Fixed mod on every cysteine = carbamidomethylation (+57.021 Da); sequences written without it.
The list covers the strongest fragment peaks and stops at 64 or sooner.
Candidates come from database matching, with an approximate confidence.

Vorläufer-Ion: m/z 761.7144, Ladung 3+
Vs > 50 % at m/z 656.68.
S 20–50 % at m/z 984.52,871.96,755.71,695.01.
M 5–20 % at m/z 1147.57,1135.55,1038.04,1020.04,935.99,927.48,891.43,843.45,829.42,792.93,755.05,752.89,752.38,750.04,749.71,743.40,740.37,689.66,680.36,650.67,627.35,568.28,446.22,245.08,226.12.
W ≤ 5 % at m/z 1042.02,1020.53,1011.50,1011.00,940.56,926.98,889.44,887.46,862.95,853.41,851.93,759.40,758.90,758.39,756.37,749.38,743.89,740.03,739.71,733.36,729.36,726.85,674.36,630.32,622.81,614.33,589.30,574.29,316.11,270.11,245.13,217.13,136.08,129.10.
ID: EDAPQGTVILLFNAHDRDSGK
Confidence: 0.90
Next best: n/a
Mods: none
Monoisotopic mass: 2282.1291 Da
Matched intensity: 52%
Neutral mass: 2282.121 Da
Order not fixed by the main ion series: E1-D2, I9-K21
Matched peaks:
129.10	y1-H2O
245.08	b2
316.11	b3
656.68	y18 3+
680.36	y19 3+
743.40	y13 2+
755.71	parent-H2O 3+
792.93	y14 2+
843.45	y15 2+
871.96	y16 2+
927.48	y17-NH3 2+
935.99	y17 2+
984.52	y18 2+
1020.04	y19 2+

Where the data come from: The data were collected using HCD fragmentation. Origin: chemical peptide synthesis.